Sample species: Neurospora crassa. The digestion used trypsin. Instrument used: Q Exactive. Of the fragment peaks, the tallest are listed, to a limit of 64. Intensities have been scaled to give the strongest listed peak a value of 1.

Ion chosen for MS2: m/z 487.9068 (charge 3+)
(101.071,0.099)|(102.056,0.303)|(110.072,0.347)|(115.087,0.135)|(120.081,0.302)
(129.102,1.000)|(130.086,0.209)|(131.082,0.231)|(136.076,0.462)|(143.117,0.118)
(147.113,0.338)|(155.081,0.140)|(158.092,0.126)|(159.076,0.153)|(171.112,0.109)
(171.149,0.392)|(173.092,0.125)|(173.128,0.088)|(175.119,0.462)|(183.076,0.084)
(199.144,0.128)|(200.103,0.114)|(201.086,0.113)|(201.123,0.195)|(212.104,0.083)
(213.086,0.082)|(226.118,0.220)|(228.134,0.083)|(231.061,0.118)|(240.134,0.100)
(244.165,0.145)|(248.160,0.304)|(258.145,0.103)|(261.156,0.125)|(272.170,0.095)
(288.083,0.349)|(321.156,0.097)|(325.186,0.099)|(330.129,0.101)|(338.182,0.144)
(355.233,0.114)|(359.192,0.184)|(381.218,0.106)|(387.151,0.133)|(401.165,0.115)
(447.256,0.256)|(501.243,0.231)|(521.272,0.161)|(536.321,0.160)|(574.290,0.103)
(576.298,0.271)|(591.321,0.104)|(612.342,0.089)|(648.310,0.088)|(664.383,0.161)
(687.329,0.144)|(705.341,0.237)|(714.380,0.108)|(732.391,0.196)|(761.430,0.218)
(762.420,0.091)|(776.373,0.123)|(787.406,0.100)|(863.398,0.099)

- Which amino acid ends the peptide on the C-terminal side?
  Lysine, i.e. K.

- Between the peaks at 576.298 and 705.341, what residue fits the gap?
  The residue mass of glutamate (E) is 129.043, which matches the gap of 129.043.

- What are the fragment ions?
  y1+ = 147.11 | y2+ = 248.16 | y4+ = 447.26 | y5+ = 576.30 | y6+ = 705.34 | y7+ = 776.37 | b2+ = 199.14 | y1-H2O+ = 129.10 | y1-NH3+ = 130.09 | y3-NH3+ = 359.19 | y6-H2O+ = 687.33 | a2+ = 171.15 | internal GLS-H2O = 240.13 | internal GLS = 258.15 | internal DDG = 288.08 | internal VDD = 330.13 | internal VDDG = 387.15 | internal DDGL = 401.17 | Imm-Q = 101.07 | Imm-E = 102.06

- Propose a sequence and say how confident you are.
  - VVDDGLSAEEAQTK	0.99

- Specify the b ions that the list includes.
  b2.

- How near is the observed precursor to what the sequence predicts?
  The expected m/z is 487.9071, making the error -0.6 ppm.